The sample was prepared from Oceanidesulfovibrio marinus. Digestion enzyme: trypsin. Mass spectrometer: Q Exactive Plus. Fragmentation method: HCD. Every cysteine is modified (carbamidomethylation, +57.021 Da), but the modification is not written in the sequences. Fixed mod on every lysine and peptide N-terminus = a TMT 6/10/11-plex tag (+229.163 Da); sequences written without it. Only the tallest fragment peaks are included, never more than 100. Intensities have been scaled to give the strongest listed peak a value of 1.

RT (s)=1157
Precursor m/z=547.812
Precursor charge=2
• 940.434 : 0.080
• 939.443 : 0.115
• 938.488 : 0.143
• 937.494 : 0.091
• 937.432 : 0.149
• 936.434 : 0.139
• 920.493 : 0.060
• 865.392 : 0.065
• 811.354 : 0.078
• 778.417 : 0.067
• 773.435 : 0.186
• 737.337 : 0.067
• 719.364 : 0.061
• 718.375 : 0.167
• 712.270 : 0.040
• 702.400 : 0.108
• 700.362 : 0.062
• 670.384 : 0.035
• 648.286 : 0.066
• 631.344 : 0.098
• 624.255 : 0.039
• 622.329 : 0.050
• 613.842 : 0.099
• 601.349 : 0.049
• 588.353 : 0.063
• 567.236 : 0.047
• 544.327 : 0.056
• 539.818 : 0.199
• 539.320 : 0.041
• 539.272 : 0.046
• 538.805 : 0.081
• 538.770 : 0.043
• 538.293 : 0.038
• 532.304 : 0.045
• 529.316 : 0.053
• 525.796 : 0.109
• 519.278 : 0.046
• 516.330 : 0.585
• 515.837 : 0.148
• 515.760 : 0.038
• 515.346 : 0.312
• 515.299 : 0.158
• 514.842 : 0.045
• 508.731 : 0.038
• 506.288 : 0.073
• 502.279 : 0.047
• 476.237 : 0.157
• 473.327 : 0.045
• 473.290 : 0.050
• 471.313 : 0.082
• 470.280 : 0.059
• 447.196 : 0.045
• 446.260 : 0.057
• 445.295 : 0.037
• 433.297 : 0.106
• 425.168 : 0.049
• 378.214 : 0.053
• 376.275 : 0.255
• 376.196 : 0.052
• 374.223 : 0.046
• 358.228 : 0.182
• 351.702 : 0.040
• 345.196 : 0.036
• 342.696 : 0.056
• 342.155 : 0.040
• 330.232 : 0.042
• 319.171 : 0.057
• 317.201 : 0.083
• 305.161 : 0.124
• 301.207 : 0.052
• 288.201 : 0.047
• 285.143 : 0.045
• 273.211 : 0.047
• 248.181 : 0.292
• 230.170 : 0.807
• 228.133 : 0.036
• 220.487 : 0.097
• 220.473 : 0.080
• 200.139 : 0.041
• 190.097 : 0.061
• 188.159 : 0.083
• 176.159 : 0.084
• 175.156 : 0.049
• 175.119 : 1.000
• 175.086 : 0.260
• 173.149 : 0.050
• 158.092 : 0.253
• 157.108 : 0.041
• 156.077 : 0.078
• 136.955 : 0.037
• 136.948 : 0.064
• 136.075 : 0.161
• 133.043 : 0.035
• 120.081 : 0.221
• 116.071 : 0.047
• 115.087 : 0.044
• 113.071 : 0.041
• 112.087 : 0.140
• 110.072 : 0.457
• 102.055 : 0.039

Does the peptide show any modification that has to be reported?
None to report.

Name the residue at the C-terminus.
Arginine, R.

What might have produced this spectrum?
SGVAGTAFR (confidence 0.99)

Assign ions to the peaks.
175.119,y1
230.170,tag ion
516.330,a4
158.092,y1-NH3
120.081,imm F
773.435,b7
112.087,imm R-NH3
305.161,y2-NH3
702.400,b6
317.201,b1
538.805,parent-H2O 2+
778.417,y8
920.493,b8
544.327,b4
376.196,y3-NH3
473.290,b3
622.329,y6
601.349,b5
374.223,b2
157.108,y1-H2O
445.295,a3
228.133,internal GVA